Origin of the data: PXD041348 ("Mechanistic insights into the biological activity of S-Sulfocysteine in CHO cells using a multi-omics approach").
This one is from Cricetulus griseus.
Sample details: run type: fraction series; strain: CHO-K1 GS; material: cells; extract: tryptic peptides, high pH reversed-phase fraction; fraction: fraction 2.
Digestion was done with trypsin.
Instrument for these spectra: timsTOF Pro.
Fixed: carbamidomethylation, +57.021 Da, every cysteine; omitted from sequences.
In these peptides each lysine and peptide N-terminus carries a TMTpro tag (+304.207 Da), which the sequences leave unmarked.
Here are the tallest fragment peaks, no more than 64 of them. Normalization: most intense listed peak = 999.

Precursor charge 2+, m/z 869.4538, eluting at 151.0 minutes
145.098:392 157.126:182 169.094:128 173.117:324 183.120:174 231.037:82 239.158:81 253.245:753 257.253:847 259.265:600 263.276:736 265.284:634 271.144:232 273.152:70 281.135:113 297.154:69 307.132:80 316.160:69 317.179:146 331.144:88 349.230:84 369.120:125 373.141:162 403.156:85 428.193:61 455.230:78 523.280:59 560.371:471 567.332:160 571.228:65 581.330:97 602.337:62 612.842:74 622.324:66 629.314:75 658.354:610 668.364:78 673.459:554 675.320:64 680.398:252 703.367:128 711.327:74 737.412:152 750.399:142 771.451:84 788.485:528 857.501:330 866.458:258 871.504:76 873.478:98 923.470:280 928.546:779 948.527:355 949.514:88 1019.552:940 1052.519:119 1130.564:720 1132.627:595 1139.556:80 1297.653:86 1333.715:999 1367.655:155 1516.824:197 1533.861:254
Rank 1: VGVLDCALNSVTAD
Match probability: 0.99
Lower-ranked matches: none
Mods: only the fixed ones
Formula: C67[13C]7H125N17[15N]2O26S
Precursor error: -0.5 ppm
Matched intensity: 27%
Precursor neutral mass: 1736.893 Da
Termini: one end was not made by the enzyme
Stretches of unproven order: V1-V3, N9-S10, V11-D14
Fragment annotation:
b3 560.37
b4 673.46
b5 788.49
b6 948.53
b7 1019.55
b8 1132.63
b10 1333.72